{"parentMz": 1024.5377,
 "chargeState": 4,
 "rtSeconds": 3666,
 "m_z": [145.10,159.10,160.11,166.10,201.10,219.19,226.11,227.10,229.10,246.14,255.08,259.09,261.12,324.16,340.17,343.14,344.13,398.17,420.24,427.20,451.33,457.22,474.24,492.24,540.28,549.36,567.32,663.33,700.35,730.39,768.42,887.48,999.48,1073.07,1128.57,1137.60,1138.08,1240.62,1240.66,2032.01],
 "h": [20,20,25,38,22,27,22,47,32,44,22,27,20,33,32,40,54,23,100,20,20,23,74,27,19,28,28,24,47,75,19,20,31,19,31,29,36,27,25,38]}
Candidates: {"[iTRAQ8plex]-N[Deamidated]FYPGDQLPLWHEELEPQNSLLDILGAPEPMNI": "toss-up, 60%"}
Measured neutral mass: 4094.122 Da
Annotation: [(246.14, "y2"), (474.24, "y4"), (700.35, "y6"), (420.24, "b1"), (567.32, "b2"), (730.39, "b3"), (999.48, "b6"), (1240.62, "b8"), (2032.01, "b14"), (457.22, "y4-17"), (1128.57, "b16-18^2"), (324.16, "int(PEP)"), (340.17, "int(PQN)"), (398.17, "int(PGDQ)"), (663.33, "int(PLWHE)")]

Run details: The sample was prepared from Arachis hypogaea. The protein sample was treated with trypsin for digestion. The instrument was TripleTOF 5600.